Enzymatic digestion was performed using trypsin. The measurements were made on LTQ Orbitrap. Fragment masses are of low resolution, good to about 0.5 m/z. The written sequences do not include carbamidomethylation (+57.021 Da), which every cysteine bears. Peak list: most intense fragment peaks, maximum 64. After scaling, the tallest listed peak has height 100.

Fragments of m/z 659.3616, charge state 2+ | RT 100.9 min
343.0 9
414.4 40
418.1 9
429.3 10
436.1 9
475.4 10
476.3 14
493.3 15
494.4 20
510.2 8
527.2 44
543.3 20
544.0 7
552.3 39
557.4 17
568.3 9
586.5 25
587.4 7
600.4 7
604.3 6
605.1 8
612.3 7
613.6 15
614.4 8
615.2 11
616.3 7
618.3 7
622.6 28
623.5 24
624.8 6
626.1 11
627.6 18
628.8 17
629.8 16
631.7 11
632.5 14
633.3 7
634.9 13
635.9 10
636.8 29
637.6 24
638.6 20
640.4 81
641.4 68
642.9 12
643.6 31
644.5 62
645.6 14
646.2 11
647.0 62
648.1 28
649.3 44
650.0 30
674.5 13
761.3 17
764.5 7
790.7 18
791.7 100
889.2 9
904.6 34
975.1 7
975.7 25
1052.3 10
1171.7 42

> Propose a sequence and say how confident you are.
{"DVQAIFSQYLK[Label:13C(6)]": "almost certain, 99%"}

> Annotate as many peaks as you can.
* 791.7 = y6
* 644.5 = y5
* 414.4 = b4
* 552.3 = y9++
* 904.6 = y7
* 975.7 = y8
* 557.4 = y4
* 645.6 = y5 M+1
* 674.5 = b6
* 429.3 = y3

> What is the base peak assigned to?
At m/z 791.7 the ion is y6, which denotes the last 6 residues (FSQYLK), charge 1+.

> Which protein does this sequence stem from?
Regulatory protein ADR1 (ADR1, P07248), residues 519 to 529.